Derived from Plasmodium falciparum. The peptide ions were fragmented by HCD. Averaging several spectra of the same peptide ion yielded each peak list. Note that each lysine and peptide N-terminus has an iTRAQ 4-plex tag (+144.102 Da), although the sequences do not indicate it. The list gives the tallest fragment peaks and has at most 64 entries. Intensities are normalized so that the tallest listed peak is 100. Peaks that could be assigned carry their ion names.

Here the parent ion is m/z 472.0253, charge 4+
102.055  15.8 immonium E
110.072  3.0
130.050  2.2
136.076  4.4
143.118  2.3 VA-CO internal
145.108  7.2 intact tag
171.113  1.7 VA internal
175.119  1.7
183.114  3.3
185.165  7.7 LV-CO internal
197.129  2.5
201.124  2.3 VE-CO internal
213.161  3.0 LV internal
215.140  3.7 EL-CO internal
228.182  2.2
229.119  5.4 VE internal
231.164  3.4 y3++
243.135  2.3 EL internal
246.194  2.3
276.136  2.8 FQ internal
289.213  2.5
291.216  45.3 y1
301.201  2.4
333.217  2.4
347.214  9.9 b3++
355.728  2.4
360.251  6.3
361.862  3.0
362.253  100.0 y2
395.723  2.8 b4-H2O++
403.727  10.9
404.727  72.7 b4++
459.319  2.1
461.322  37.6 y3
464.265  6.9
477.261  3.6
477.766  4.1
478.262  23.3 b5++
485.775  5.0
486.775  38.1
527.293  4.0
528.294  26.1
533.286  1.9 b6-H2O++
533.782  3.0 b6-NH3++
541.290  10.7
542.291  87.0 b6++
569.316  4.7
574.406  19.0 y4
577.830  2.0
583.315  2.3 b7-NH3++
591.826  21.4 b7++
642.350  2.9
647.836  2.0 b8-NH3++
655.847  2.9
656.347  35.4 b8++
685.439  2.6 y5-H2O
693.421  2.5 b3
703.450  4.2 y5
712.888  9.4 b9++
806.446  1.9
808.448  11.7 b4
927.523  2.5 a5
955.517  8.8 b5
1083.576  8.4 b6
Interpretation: KFEDFQVELVAK - 0.99
Elemental formula: C80[13C]9H141N18[15N]3O23
Monoisotopic mass: 1884.0722 Da
Backbone bonds with an ion: 9 of 11
Residues the ladder does not order: K1-E3